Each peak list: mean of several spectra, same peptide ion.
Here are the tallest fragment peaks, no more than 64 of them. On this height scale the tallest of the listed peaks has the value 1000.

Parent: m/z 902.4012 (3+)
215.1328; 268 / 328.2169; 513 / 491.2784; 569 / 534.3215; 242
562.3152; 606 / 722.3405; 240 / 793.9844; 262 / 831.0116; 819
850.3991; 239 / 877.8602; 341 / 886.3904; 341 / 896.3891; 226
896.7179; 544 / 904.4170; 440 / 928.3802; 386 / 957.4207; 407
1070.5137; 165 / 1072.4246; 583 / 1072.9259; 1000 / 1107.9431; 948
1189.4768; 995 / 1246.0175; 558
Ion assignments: 886.3904 = y7, 957.4207 = y8 +A, 1070.5137 = y9 +I, 877.8602 = y14++, 928.3802 = y15++ +T, 1072.4246 = y17++ +C[+57.0215]Q, 1107.9431 = y18++ +A, 1189.4768 = y19++ +Y, 1246.0175 = y20++ +L, 831.0116 = y20+++, 215.1328 = b2 +TL, 328.2169 = b3 +L, 491.2784 = b4 +Y, 562.3152 = b5 +A, 722.3405 = b6 +C[+57.0215], 850.3991 = b7 +Q, 534.3215 = a5, 896.3891 = p-H2O+++, 896.7179 = p-NH3+++, 1072.9259 = y17++ 13C
Peptide candidates:
1. TLLYAC[+57.0215]QTC[+57.0215]EHEEIATDTC[+57.0215]VYK - fairly confident, 90%
Modified residues: carbamidomethylation on C6, carbamidomethylation on C9 and carbamidomethylation on C19
Elemental formula: C114H177N29O41S3
Share of listed intensity explained: 93%
Cleavages seen: 10 of 21
Order not shown by the fragments: T1-L2, C9-E13, T16-K22

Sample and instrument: The analysed material came from Zea mays. MS2 fragmentation method: CID.